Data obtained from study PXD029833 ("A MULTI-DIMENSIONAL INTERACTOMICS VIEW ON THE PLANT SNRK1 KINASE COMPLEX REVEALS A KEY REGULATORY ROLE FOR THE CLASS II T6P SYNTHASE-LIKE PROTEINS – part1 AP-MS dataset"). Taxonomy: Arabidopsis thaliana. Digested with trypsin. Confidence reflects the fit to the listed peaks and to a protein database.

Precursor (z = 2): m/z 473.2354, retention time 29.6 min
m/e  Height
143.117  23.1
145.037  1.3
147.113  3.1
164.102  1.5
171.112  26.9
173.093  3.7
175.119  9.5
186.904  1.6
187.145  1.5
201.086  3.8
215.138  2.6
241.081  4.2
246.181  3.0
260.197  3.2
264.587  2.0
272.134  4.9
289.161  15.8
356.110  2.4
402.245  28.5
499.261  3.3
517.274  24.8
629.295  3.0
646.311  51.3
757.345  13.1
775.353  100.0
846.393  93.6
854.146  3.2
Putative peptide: VAEEDLNR
ID confidence: 0.99
Alternatives: -
Mods: none | Error: -0.1 ppm | Explained intensity: 93% | Species: Arabidopsis thaliana | Measured neutral mass: 944.456 Da
Identified fragments: a2+ = 143.117, b2+ = 171.112, internal AE-CO = 173.093, y1+ = 175.119, internal AE = 201.086, y2-NH3+ = 272.134, y2+ = 289.161, y3+ = 402.245, y4-H2O+ = 499.261, y4+ = 517.274, y5+ = 646.311, y6-H2O+ = 757.345, y6+ = 775.353, y7+ = 846.393